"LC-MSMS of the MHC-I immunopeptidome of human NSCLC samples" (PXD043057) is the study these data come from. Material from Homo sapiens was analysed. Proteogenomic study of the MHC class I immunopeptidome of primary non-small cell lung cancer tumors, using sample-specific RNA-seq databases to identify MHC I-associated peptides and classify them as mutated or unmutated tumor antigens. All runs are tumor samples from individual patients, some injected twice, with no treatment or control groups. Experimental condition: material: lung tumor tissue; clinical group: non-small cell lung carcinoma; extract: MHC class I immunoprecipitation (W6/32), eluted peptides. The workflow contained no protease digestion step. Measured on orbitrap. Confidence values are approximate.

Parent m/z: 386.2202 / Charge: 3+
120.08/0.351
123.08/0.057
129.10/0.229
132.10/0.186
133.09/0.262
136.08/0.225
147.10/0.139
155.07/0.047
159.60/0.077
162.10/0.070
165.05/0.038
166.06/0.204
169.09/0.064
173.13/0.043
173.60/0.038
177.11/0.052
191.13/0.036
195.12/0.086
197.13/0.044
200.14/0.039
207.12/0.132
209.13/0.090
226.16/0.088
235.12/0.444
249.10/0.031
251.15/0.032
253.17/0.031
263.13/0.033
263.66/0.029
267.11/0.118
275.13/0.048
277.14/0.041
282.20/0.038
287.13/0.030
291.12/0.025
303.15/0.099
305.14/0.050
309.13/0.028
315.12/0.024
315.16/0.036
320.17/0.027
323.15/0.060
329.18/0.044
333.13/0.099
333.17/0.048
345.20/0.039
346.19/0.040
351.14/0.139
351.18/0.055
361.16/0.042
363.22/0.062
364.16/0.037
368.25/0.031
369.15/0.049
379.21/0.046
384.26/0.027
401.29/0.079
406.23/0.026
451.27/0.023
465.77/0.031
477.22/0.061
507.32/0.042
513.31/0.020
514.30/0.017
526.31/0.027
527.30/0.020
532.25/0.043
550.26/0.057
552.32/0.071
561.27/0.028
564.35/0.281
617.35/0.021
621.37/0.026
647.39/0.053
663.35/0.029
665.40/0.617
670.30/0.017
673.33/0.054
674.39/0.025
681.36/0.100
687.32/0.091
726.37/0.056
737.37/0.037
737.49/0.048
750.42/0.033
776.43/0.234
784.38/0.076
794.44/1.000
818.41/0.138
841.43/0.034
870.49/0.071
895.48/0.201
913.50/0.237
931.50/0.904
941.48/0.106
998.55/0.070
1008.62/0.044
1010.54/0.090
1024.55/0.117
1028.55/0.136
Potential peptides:
  KPHETYRLL (prob. 99%)
Molecular formula: C53H85N15O14
Intensity explained: 53%
Bond coverage: 7 of 8
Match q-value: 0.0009
Source protein: General transcription factor 3C polypeptide 1 (GTF3C1, Q12789)
Precursor neutral mass: 1155.639 Da
Order taken from the database: R7-L8
Fragment annotation:
* 132.10 = y1
* 136.08 = immonium Y
* 173.60 = b3-NH3^2+
* 207.12 = internal PH-CO
* 209.13 = b2-NH3
* 226.16 = b2
* 235.12 = internal PH
* 249.10 = internal HE-H2O
* 267.11 = internal HE
* 320.17 = internal YR
* 345.20 = b3-H2O
* 346.19 = b3-NH3
* 363.22 = b3
* 364.16 = internal PHE
* 384.26 = y3-NH3
* 401.29 = y3
* 550.26 = internal ETYR
* 564.35 = y4
* 647.39 = y5-H2O
* 665.40 = y5
* 776.43 = y6-H2O
* 784.38 = internal PHETYR
* 794.44 = y6
* 913.50 = y7-H2O
* 931.50 = y7
* 1010.54 = y8-H2O
* 1028.55 = y8